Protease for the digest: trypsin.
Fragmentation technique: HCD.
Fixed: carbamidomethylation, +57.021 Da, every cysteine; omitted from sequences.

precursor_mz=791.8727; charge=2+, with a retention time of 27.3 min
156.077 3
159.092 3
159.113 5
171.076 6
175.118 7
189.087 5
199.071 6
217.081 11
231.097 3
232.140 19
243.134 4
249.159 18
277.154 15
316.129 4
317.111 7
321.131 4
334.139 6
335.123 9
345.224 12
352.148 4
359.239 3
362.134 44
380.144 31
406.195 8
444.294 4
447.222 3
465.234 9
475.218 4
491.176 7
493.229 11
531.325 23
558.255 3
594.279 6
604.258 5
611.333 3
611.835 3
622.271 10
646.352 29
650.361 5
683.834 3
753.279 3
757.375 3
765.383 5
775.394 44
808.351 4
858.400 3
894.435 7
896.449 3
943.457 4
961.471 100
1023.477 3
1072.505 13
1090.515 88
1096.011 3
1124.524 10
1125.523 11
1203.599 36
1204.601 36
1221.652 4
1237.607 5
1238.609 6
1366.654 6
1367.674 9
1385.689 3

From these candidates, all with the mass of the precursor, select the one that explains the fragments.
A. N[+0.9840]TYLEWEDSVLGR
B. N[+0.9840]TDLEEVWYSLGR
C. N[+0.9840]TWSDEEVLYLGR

The answer is A.

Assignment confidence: 99%
Annotated peaks: 159.092 is immonium W; 175.118 is y1+; 189.087 is a2+; 199.071 is b2-H2O+; 217.081 is b2+; 232.140 is y2+; 243.134 is int. LE; 249.159 is int. YL-CO; 277.154 is int. YL; 316.129 is int. EW; 345.224 is y3+; 352.148 is a3+; 362.134 is b3-H2O+; 380.144 is b3+; 406.195 is int. YLE; 444.294 is y4+; 465.234 is a4+; 475.218 is b4-H2O+; 493.229 is b4+; 531.325 is y5+; 558.255 is int. LEWE; 594.279 is a5+; 604.258 is b5-H2O+; 622.271 is b5+; 646.352 is y6+; 683.834 is y11++; 775.394 is y7+; 808.351 is b6+; 943.457 is y8-H2O+; 961.471 is y8+; 1072.505 is y9-H2O+; 1090.515 is y9+; 1203.599 is y10+; 1204.601 is y10+ isotope; 1366.654 is y11+